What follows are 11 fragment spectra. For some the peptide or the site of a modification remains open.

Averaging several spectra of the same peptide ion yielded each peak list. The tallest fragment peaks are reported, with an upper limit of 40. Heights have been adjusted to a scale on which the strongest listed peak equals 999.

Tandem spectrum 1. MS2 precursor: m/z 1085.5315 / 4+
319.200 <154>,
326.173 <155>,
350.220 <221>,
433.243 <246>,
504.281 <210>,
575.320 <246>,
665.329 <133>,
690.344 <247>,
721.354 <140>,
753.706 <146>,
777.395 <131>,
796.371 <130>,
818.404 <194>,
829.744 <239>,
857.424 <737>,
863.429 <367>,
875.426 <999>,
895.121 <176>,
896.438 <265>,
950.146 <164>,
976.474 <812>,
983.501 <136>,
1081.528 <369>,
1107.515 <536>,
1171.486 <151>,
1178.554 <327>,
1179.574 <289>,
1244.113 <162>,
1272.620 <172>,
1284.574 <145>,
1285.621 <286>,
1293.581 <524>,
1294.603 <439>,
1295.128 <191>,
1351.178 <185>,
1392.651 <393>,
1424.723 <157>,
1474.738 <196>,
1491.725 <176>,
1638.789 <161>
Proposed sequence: LHVDEAMMDEIKQVHASINPVETLFVVDAMTGQDAANTAK
Probability: 0.99
Chemical formula: C186H300N50O63S3
Matched intensity: 89%
What each peak is:
y3 319.200
internal-PVE 326.173
b3 350.220
y4 433.243
y5 504.281
y6 575.320
b6 665.329
y7 690.344
b19+++ 721.354
b20+++ 753.706
b7 796.371
y8 818.404
b22+++ 829.744
y9-H2O 857.424
b23+++ 863.429
y9 875.426
b25+++ 950.146
y10 976.474
b19++ 1081.528
y11 1107.515
b10 1171.486
y12 1178.554
y12 13C 1179.574
b22++ 1244.113
b11 1284.574
b23-H2O++ 1285.621
y13 1293.581
y13 13C 1294.603
b24++ 1351.178
y14 1392.651
b25++ 1424.723
y15 1491.725
y16 1638.789

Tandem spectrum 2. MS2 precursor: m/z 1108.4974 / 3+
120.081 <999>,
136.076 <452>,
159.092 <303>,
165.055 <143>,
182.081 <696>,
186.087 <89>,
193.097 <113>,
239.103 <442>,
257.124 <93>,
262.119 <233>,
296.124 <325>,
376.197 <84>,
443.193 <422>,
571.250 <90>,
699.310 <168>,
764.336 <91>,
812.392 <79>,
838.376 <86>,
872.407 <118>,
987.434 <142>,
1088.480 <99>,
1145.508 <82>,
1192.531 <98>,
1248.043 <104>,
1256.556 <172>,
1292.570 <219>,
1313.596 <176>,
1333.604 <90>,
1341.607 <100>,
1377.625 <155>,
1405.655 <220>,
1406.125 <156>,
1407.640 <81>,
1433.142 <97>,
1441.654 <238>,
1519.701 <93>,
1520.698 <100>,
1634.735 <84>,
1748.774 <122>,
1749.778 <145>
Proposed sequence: LGWSQYHDTGFINNN(+0.98)GPTHENQLGAGAFGGY
Probability: 0.60
Alternatives: LGWSQYHDTGFINN(+0.98)NGPTHENQLGAGAFGGY [0.25]; LGWSQYHDTGFIN(+0.98)NNGPTHENQLGAGAFGGY [0.15]
What each peak is (best match):
immonium F 120.081
immonium Y 136.076
immonium W 159.092
y1 182.081
internal-GAG 186.087
y2 239.103
internal-GAGA 257.124
internal-FGG 262.119
y3 296.124
y4 443.193
y6 571.250
y8 699.310
y9 812.392
b7 872.407
b8 987.434
b9 1088.480
b10 1145.508
b21++ 1192.531
b22-NH3++ 1248.043
b22++ 1256.556
b11 1292.570
b24++ 1341.607
b12 1405.655
b13 1519.701
b13 13C 1520.698
b15 1748.774
b15 13C 1749.778

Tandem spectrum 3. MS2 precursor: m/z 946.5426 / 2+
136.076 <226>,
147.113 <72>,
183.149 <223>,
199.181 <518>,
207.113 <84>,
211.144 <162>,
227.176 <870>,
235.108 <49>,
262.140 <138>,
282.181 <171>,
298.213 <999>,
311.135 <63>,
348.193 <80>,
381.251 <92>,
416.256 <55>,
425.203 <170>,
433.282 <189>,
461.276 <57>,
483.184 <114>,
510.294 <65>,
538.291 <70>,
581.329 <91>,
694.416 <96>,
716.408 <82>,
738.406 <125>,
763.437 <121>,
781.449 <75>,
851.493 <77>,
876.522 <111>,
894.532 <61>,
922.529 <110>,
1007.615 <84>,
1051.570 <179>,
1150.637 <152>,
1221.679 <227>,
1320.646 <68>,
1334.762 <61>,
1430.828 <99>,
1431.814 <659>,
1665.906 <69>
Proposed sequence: LIAYPIAVEALSLIYN(+0.98)K
Probability: 0.99
Chemical formula: C91H146N18O25
Matched intensity: 87%
What each peak is:
immonium Y 136.076
y1 147.113
internal-PI-CO 183.149
a2 199.181
internal-AY-CO 207.113
internal-PI 211.144
b2 227.176
internal-AY 235.108
y2 262.140
internal-PIA 282.181
b3 298.213
internal-IAY 348.193
internal-PIAV 381.251
y3 425.203
a4 433.282
b4 461.276
internal-PIAVE 510.294
y4 538.291
internal-PIAVEA 581.329
y13++ 716.408
y6 738.406
y7 851.493
y8 922.529
y9 1051.570
y10 1150.637
y11 1221.679
y12 1334.762
y13 1431.814
y15 1665.906

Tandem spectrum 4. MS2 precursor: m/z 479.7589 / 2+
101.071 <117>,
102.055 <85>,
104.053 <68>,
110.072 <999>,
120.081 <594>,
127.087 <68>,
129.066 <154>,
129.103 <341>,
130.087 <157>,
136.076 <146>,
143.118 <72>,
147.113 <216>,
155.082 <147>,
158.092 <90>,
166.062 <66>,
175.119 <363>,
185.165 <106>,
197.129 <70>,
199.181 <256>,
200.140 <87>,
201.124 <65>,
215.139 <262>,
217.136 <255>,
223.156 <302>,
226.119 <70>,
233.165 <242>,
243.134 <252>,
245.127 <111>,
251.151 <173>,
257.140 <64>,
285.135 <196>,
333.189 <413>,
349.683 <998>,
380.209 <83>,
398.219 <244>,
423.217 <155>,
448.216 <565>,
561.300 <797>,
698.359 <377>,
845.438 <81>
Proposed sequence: LFHIDASR
Probability: 0.99
Chemical formula: C43H67N13O12
Matched intensity: 68%
What each peak is:
immonium H 110.072
immonium F 120.081
y1-NH3 158.092
y1 175.119
internal-HI-CO 223.156
a2 233.165
y2-NH3 245.127
internal-HI 251.151
internal-FH-CO 257.140
internal-FH 285.135
y3 333.189
y6++ 349.683
b3-H2O 380.209
b3 398.219
y7++ 423.217
y4 448.216
y5 561.300
y6 698.359

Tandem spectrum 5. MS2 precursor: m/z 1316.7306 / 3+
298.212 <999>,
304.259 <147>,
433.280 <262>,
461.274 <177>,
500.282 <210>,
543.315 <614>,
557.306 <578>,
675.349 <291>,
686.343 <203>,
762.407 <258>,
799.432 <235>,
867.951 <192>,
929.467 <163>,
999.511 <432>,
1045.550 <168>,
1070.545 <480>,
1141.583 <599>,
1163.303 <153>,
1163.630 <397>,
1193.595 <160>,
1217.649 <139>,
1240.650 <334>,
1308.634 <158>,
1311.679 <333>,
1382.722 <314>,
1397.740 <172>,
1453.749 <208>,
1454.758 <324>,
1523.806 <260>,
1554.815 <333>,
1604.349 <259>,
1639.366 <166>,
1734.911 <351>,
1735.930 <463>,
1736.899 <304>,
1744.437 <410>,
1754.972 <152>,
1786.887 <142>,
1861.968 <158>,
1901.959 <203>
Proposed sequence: LIAYPIAVEALSLIYNKDLLPNPPKTWEEIPALDK
Probability: 0.60
Alternatives: other [0.40]
What each peak is:
b3 298.212
a4 433.280
b4 461.274
y5 543.315
y13++ 762.407
y15++ 867.951
y32+++ 1217.649
y11-H2O 1311.679
y24++ 1397.740
y13 1523.806
y29++ 1639.366
y15 1734.911
y31-NH3++ 1735.930
y31++ 1744.437

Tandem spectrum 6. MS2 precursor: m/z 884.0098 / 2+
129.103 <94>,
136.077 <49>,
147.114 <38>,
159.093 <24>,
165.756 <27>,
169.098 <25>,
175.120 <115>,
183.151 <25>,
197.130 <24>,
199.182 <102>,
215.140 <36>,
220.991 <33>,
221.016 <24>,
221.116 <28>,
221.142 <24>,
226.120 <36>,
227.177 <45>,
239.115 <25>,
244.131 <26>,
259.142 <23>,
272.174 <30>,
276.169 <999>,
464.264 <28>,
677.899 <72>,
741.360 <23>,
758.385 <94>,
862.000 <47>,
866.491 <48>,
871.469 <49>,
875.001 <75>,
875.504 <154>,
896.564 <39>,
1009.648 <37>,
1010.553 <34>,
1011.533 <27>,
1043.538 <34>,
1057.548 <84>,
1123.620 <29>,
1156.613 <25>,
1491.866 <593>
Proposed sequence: LLGETLLRLPGVNDTR
Probability: 0.90
Chemical formula: C77H135N23O24
Matched intensity: 74%
What each peak is:
y1 175.120
internal-TL-H2O 197.130
a2 199.182
internal-TL 215.140
b2 227.177
y2-NH3 259.142
y2 276.169
y12++ 677.899
y7-NH3 741.360
y7 758.385
y8 871.469
p-NH3++ 875.504
b8 896.564
b9 1009.648
y9-NH3 1010.553
y10-NH3 1123.620
b14 1491.866

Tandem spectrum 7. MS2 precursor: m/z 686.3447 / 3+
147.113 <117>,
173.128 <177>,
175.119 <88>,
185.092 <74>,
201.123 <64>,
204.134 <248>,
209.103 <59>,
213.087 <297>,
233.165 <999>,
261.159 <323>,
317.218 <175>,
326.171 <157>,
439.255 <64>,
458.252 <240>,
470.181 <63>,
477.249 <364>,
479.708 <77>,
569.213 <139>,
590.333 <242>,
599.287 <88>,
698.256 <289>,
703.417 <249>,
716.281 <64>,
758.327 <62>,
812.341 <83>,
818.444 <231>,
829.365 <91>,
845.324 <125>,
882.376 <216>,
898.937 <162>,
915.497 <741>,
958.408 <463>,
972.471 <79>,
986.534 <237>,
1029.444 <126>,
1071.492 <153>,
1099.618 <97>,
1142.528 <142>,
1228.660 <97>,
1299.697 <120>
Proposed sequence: LFAC(+57.02)EHAEIAPDILC(+57.02)LGK
Probability: 0.99
Chemical formula: C91H145N23O27S2
Matched intensity: 82%
What each peak is:
y1 147.113
internal-PD-CO 185.092
y2 204.134
internal-HA 209.103
internal-PD 213.087
a2 233.165
b2 261.159
y3 317.218
internal-PDI 326.171
internal-PDIL 439.255
y8++ 458.252
y4 477.249
b8++ 479.708
y5 590.333
internal-PDILC(+57.02) 599.287
y6 703.417
b6 758.327
y7 818.444
b7 829.365
y16++ 898.937
y8 915.497
b8 958.408
y17++ 972.471
y9 986.534
b9 1071.492
y10 1099.618
b10 1142.528
y11 1228.660
y12 1299.697

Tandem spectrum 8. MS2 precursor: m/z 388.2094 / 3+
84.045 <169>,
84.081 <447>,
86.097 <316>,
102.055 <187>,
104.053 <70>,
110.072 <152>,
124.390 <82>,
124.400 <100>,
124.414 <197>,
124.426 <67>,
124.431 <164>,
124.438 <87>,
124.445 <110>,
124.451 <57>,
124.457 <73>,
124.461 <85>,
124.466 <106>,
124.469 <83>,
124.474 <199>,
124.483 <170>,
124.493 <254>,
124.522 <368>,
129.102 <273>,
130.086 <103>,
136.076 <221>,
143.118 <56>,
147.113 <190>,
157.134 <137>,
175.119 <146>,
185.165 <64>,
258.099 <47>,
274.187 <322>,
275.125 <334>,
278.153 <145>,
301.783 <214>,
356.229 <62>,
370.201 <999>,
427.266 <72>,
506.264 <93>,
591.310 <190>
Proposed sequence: KVGAATEVEMK
Probability: 0.99
Chemical formula: C49H87N13O17S
Matched intensity: 39%
What each peak is:
immonium E-H2O 84.045
immonium K-NH3 84.081
immonium E 102.055
immonium M 104.053
y1-H2O 129.102
y1-NH3 130.086
y1 147.113
y2 278.153
b4 356.229
b8-NH3++ 370.201
b5 427.266
y4 506.264

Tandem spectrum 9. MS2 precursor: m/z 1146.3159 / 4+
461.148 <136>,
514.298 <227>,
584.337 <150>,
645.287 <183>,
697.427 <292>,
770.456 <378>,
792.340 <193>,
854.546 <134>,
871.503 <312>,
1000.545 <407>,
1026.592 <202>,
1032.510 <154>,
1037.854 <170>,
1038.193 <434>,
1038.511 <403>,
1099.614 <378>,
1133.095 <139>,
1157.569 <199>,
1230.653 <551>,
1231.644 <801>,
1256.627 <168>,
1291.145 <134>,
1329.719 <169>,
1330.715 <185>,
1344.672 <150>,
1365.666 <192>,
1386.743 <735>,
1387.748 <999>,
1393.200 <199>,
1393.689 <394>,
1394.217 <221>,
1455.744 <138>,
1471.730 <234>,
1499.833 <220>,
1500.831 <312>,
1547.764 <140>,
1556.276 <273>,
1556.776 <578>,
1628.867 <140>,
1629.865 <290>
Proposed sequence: KNLDLIC(+57.02)ANDVSQPTQGFNSDNNALHLFWQDGDKVLPLER
Probability: 0.90
Chemical formula: C200H309N57O65S
Matched intensity: 42%
What each peak is:
internal-C(+57.02)AND 461.148
y4 514.298
b5 584.337
b6 697.427
y7 854.546
y9 1026.592
y27+++ 1037.854
y27+++ 13C 1038.193
y27+++ 13C2 1038.511
y19++ 1133.095
b10 1157.569
b11 1256.627
y22++ 1291.145
b25++ 1365.666
y24++ 1393.200
y24++ 13C 1393.689
y12 1455.744
b13 1471.730
y27-NH3++ 1547.764
y27++ 1556.276
y27++ 13C 1556.776

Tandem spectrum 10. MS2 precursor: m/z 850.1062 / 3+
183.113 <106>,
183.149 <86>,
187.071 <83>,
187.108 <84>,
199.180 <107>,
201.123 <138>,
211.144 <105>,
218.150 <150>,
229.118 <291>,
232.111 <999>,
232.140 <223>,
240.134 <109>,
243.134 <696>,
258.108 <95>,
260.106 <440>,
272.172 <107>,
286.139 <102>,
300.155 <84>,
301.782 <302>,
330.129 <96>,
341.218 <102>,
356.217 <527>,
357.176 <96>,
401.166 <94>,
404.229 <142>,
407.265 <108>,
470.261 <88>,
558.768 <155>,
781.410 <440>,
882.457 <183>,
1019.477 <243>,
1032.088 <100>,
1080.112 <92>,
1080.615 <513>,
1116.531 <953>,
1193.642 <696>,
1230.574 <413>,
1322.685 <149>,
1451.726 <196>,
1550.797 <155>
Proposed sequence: LDVDAAGVASVVEEPTLTPHQFPR
Probability: 0.90
Chemical formula: C113H178N30O37
Matched intensity: 29%
What each peak is:
a2 201.123
b2 229.118
internal-DAA 258.108
y2 272.172
internal-VDA 286.139
internal-DVD 330.129
internal-VDAA 357.176
internal-DVDA 401.166
y6 781.410
y7 882.457
y10 1193.642
y11 1322.685
y12 1451.726
y13 1550.797

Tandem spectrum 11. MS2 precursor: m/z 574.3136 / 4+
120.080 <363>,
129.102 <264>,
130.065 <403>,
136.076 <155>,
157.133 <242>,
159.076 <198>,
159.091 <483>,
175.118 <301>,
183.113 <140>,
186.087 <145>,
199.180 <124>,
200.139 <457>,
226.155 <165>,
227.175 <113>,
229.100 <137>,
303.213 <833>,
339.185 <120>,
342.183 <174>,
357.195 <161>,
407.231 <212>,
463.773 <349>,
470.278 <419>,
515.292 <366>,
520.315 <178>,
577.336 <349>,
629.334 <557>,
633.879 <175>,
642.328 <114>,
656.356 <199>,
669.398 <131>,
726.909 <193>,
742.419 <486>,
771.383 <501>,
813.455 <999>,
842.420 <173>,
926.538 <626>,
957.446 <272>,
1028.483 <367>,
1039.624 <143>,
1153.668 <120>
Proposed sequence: KPMLWDADALNLLAINPDKR
Probability: 0.99
Chemical formula: C103H168N28O29S
Matched intensity: 79%
What each peak is:
immonium W 159.091
y1 175.118
internal-LL-CO 199.180
b2 226.155
internal-LL 227.175
internal-PM 229.100
y2 303.213
b3-H2O 339.185
internal-PML 342.183
b3 357.195
y7++ 407.231
y8++ 463.773
b4 470.278
y4 515.292
y9++ 520.315
y10++ 577.336
y5 629.334
y11++ 633.879
b5 656.356
y12++ 669.398
y13++ 726.909
y6 742.419
b6 771.383
y7 813.455
b7 842.420
y8 926.538
b8 957.446
b9 1028.483
y9 1039.624
y10 1153.668

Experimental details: The sample material stems from Escherichia coli. These are HCD spectra.